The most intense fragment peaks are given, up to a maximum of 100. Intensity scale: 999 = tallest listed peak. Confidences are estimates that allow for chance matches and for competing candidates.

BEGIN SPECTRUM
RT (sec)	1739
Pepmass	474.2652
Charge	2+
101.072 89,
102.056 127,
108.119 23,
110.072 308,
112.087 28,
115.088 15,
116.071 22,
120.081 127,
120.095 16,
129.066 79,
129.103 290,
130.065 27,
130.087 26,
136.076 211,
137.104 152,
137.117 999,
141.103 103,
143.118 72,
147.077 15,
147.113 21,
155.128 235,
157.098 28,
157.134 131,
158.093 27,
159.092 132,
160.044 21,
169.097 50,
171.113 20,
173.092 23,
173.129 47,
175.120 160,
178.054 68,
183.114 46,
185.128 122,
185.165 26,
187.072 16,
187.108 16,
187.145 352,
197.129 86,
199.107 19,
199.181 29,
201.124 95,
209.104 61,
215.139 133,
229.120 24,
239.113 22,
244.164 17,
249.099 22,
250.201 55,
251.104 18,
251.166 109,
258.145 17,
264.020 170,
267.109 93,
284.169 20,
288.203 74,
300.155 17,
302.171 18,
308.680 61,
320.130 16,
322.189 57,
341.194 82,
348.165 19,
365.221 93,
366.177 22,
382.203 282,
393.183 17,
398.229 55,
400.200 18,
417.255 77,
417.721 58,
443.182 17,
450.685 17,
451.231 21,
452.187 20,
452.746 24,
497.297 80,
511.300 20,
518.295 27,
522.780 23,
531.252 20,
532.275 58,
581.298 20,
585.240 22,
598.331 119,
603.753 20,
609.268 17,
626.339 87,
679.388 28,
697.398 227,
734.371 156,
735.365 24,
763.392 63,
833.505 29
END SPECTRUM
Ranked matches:
1. LAHEVGWK(+8) (99%)
Elemental formula: C38[13C]6H66N10[15N]2O11
Theoretical neutral mass: 946.5116 Da
Error: +4.5 ppm
Precursor neutral mass: 946.516 Da
Order taken from the database: G6-W7
Peak assignments: 102.056 [immonium E]; 110.072 [immonium H]; 137.117 [y1-H2O+]; 155.128 [y1+]; 157.134 [a2+]; 159.092 [immonium W]; 185.128 [b2+]; 322.189 [b3+]; 348.165 [int(HEV-H2O)]; 366.177 [int(HEV)]; 382.203 [y6++]; 398.229 [y3+]; 417.721 [y7++]; 451.231 [b4+]; 497.297 [y4+]; 626.339 [y5+]; 763.392 [y6+]

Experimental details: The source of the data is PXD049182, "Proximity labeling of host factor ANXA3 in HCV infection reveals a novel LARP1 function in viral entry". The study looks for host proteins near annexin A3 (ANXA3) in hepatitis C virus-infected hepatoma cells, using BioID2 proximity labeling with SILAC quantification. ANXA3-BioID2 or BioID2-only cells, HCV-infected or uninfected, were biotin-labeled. Sample conditions: organism: Homo sapiens; hepatitis C virus; strain: Huh7.5; material: cell lysate streptavidin pull-down; extract: biotinylated proteins, streptavidin enrichment, in-gel trypsin digest. The protein sample was treated with trypsin for digestion. MS2 spectra: HCD, acquired on Q Exactive.